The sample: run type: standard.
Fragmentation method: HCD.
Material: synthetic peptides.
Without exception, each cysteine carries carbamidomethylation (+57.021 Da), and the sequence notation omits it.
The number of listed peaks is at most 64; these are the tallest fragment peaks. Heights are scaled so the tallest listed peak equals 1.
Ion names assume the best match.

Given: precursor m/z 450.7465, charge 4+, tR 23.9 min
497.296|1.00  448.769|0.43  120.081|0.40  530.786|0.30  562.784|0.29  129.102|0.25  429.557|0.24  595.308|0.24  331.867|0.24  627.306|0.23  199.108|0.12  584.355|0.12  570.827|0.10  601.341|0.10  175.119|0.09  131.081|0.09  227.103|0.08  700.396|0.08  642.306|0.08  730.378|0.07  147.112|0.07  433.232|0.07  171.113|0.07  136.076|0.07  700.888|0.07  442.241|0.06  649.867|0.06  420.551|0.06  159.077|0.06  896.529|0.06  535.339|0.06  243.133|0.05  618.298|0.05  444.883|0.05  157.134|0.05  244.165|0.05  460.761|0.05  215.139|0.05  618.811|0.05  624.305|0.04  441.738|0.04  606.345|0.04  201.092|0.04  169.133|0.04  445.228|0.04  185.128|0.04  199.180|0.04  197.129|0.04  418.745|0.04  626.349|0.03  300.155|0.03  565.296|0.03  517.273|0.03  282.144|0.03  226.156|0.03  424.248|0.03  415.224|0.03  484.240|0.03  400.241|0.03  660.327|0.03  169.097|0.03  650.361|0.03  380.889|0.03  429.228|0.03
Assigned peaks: 175.119: y1 +R, 584.355: y5, 400.241: y7++ +SK, 896.529: y8 +P, 448.769: y8++, 497.296: y9++ +P, 331.867: y9+++, 570.827: y10++ +F, 380.889: y10+++, 606.345: y11++ +A, 649.867: y12++ +S, 700.396: y13++ +T, 159.077: b2 +SA, 660.327: b7, 484.240: b5-H2O, 642.306: b7-H2O, 131.081: a2, 244.165: a3, 157.134: int(AL-CO), 185.128: int(AL), 215.139: int(LE-CO), 226.156: int(KP), 243.133: int(LE), 282.144: int(PPS), 120.081: F immonium
Sequence: SALETSAFPPSKPKSPR (99%)
Chemical formula: C80H130N22O25 | Intensity explained: 50% | Observed mass: 1798.957 Da | Order taken from the database: S1-A2, L3-E4, S11-K12, P13-P16